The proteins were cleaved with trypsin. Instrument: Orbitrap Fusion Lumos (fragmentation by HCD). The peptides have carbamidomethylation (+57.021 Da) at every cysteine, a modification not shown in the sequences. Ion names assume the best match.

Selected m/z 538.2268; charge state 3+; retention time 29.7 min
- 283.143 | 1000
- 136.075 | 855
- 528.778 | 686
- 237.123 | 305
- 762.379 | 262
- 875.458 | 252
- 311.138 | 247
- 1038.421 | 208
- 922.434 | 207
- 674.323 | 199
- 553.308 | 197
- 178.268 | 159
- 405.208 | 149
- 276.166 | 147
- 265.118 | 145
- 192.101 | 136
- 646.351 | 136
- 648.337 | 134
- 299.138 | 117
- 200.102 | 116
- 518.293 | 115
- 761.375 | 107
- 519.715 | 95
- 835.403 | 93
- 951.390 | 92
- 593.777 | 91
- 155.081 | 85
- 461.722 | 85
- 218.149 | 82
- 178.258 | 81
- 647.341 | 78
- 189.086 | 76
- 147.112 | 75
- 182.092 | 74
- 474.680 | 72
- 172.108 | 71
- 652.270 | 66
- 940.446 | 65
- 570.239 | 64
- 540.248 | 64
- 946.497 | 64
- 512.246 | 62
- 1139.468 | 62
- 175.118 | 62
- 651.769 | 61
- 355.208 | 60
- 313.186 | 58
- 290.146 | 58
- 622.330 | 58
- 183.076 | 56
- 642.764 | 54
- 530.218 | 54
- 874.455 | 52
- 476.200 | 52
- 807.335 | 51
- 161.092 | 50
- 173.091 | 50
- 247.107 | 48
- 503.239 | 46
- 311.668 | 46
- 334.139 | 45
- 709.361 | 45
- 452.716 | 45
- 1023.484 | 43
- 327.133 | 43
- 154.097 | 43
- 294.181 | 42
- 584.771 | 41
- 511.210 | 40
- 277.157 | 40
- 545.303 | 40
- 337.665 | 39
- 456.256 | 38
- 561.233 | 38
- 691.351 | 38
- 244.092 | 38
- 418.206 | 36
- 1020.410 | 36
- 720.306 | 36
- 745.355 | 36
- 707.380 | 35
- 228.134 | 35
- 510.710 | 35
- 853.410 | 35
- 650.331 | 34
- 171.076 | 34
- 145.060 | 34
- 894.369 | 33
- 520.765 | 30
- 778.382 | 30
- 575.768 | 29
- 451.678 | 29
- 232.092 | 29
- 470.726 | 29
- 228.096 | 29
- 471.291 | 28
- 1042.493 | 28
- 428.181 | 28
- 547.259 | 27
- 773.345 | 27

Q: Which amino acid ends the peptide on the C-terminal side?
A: The residue is lysine (K).

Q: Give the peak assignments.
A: 147.112 = y1 | 218.149 = y2 | 355.208 = y3 | 456.256 = y4 | 553.308 = y5 | 277.157 = y5++ | 720.306 = y6 | 807.335 = y7 | 894.369 = y8 | 951.390 = y9 | 476.200 = y9++ | 1038.421 = y10 | 519.715 = y10++ | 1139.468 = y11 | 570.239 = y11++ | 651.769 = y12++ | 311.138 = b2 | 622.330 = y6-H3PO4 | 311.668 = y6-H3PO4++ | 709.361 = y7-H3PO4 | 853.410 = y9-H3PO4 | 940.446 = y10-H3PO4 | 1020.410 = y10-H2O | 470.726 = y10-H3PO4++ | 510.710 = y10-H2O++ | 561.233 = y11-H2O++ | 642.764 = y12-H2O++ | 283.143 = a2 | 232.092 = internal-SGS | 428.181 = internal-YYT | 136.075 = imm(Y) | 511.210 = y10-H2O++ isotope | 652.270 = y12++ isotope

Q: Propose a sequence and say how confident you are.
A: FYYTSGSSS[Phospho]PTHAK
Certainty: 99%
Alternatives: none found